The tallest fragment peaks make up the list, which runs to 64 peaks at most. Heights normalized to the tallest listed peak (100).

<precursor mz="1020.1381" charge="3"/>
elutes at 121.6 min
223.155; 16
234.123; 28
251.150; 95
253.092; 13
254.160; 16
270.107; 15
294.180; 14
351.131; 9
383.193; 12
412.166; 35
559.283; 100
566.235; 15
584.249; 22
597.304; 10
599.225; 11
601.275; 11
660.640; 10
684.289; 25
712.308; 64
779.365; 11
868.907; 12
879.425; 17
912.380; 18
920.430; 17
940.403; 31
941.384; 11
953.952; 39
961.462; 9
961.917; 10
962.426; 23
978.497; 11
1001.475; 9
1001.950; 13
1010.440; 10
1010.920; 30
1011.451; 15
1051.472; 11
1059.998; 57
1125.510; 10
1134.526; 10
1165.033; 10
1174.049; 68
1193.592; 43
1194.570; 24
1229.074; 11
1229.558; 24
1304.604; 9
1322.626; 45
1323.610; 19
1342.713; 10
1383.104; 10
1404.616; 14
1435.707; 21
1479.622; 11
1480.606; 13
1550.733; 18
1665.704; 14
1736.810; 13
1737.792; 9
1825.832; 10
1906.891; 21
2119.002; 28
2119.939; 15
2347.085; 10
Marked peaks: nothing assigned
Peptide matches: unknown
Measured neutral mass: 3057.392 Da

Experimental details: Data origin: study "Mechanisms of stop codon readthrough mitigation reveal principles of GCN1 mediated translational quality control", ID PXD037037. The study covers Caenorhabditis elegans and Homo sapiens. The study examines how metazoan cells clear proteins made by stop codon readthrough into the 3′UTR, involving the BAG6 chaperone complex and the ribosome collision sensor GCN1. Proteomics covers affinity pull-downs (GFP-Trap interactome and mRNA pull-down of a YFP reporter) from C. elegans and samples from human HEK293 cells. Cleavage enzyme: trypsin. For these measurements the instrument was Q Exactive HF and fragmentation was done by HCD.